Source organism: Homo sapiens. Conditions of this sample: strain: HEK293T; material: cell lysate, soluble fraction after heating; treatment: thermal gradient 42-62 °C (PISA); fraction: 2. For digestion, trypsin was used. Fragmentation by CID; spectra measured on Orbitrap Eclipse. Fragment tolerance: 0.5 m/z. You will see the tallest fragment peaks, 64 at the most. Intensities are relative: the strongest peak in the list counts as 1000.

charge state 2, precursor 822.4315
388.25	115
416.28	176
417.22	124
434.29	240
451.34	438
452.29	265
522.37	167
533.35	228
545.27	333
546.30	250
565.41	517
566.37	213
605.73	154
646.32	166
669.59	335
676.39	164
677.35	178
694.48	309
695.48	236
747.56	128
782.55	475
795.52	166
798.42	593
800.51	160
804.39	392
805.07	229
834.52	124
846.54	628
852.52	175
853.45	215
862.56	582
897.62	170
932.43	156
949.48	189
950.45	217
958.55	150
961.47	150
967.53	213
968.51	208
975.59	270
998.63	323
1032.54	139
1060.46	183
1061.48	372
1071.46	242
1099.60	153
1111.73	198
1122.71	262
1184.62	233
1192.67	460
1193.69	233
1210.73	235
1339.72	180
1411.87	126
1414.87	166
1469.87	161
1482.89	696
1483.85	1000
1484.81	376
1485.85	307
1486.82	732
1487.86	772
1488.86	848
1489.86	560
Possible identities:
- [TMTpro]-FC[Carbamidomethyl]ADC[Carbamidomethyl]IITALR, probability 90%
Modified residues: a TMTpro tag on the N-terminus, carbamidomethylation on C2 and carbamidomethylation on C5
Chemical formula: C65[13C]7H119N17[15N]2O20S2
Intensity explained: 16%
Bond coverage: 8 of 10
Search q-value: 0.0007
Protein's organism: Homo sapiens
Stretches of unproven order: T8-L10
Peak identities: 798.42 [b4], 846.54 [y7], 958.55 [b5], 961.47 [y8], 1032.54 [y9], 1071.46 [b6], 1184.62 [b7], 1192.67 [y10], 1193.69 [y10 isotope], 1469.87 [b10]